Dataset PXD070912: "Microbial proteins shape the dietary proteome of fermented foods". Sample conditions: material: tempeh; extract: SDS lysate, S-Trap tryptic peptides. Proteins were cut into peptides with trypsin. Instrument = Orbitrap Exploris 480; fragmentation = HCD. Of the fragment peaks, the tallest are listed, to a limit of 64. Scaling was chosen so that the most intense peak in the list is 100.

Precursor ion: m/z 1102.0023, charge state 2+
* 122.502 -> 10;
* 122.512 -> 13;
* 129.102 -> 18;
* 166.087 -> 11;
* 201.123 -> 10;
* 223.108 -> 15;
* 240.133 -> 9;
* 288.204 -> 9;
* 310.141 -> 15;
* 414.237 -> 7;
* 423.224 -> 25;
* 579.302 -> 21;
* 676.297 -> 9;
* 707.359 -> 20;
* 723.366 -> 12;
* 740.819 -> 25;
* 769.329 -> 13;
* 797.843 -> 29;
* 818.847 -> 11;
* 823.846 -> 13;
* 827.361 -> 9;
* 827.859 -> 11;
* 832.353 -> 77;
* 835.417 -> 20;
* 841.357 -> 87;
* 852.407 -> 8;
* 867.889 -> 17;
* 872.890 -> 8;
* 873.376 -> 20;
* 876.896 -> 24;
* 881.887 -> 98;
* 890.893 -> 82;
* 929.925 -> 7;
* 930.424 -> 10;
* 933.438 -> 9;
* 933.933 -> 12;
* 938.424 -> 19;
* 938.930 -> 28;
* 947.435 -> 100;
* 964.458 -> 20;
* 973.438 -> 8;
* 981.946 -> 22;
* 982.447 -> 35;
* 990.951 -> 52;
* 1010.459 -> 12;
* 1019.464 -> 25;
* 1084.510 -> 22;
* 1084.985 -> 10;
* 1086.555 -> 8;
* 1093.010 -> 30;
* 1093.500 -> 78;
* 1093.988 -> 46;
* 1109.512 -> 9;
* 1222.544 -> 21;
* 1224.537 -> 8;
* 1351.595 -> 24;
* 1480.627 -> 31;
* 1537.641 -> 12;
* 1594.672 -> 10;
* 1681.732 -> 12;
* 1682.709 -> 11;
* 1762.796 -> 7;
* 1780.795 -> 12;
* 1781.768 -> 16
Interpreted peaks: 166.087 [y1], 201.123 [internal-LS], 223.108 [y2], 240.133 [b2-NH3], 310.141 [y3], 423.224 [y4], 579.302 [b5], 676.297 [b11++], 707.359 [b6], 723.366 [y8], 740.819 [b12++], 769.329 [b13++], 797.843 [b14++], 832.353 [b15-H2O++], 835.417 [b7], 841.357 [b15++], 852.407 [y9], 881.887 [b16-H2O++], 890.893 [b16++], 938.424 [b17-H2O++], 938.930 [b17-NH3++], 947.435 [b17++], 964.458 [b8], 981.946 [b18-H2O++], 982.447 [b18-NH3++], 990.951 [b18++], 1010.459 [b19-H2O++], 1019.464 [b19++], 1093.500 [b9], 1222.544 [b10], 1351.595 [b11], 1480.627 [b12], 1537.641 [b13], 1594.672 [b14], 1780.795 [b16]
Peptide call: KQGQHQQEEEEEGGSVLSGF
Confidence: 99%
Alternative assignments: none
Mods: none; Calculated mass: 2201.9825 Da; Share of listed intensity explained: 73%; Cleavage: one end was not made by the enzyme; Residues whose order the peaks leave open: K1-H5